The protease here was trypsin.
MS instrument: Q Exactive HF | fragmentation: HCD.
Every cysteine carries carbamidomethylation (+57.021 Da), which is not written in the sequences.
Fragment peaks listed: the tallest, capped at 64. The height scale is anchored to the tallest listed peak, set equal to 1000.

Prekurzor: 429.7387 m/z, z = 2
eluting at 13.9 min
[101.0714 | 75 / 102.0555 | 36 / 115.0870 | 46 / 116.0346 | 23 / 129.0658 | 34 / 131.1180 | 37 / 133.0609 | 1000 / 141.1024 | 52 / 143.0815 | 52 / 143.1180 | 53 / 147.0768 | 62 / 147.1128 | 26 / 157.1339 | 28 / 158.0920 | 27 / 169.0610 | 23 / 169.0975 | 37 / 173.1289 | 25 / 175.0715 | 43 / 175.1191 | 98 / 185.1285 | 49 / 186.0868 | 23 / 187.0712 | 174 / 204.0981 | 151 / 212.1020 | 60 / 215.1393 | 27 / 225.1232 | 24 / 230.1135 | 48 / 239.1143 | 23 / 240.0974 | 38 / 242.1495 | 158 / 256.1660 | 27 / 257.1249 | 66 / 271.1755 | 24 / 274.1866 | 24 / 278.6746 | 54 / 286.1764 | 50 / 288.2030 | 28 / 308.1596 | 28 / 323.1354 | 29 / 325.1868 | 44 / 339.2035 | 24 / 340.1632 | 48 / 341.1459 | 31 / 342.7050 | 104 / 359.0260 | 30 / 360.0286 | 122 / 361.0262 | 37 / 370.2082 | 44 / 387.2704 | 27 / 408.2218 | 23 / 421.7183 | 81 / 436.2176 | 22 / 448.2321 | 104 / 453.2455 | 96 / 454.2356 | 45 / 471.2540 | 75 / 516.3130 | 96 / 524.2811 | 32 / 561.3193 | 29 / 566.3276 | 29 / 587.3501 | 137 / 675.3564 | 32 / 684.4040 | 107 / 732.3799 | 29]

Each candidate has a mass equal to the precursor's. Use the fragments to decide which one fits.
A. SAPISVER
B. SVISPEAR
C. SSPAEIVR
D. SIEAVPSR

Option C. Matching the b and y ions to the spectrum gives 1 for A, 1 for B, 8 for C and 1 for D.

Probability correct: 99%
Annotated peaks: 175.1191 is y1 | 274.1866 is y2 | 387.2704 is y3 | 516.3130 is y4 | 587.3501 is y5 | 684.4040 is y6 | 342.7050 is y6²⁺ | 175.0715 is b2 | 158.0920 is y1-NH3 | 147.0768 is a2 | 102.0555 is E immonium